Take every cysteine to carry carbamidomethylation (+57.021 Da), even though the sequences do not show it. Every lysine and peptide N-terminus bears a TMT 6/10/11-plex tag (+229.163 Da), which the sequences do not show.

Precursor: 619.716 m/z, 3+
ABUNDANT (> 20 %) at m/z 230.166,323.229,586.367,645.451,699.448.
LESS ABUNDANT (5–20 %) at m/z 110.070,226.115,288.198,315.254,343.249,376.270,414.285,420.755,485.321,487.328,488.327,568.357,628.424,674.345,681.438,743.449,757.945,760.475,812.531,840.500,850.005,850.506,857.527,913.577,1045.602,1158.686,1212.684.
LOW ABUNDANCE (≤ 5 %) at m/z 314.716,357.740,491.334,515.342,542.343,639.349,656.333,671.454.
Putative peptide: IAATILTSPDLRK
Confidence: 0.99
Mods: only the fixed ones
Formula: C78[13C]8H151N19[15N]2O23
Explained intensity: 84%
Backbone bonds with an ion: 11 of 12
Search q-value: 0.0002
Protein's organism: Mus musculus
Order not shown by the fragments: L11-R12
Fragment annotation: {"230.166": "tag ion", "314.716": "y3-NH3++", "315.254": "a1", "323.229": "y3++", "343.249": "b1", "376.270": "y1", "414.285": "b2", "420.755": "y5-NH3++", "485.321": "b3", "515.342": "y2-NH3", "568.357": "b4-H2O", "586.367": "b4", "628.424": "y3-NH3", "645.451": "y3", "671.454": "a5", "681.438": "b5-H2O", "699.448": "b5", "743.449": "y4-NH3", "757.945": "y12++", "760.475": "y4", "812.531": "b6", "840.500": "y5-NH3", "857.527": "y5", "913.577": "b7", "1045.602": "y7", "1158.686": "y8", "1212.684": "b10"}

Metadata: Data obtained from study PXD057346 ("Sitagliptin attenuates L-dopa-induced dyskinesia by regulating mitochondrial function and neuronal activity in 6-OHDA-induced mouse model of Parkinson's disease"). The biological material was derived from Mus musculus. The sample: run type: fraction series; material: striatum; mixed conditions: vehicle + L-dopa and sitagliptin + L-dopa; fraction: fraction 05. The digesting enzyme was trypsin. MS2 spectra: HCD, acquired on Orbitrap Exploris 240.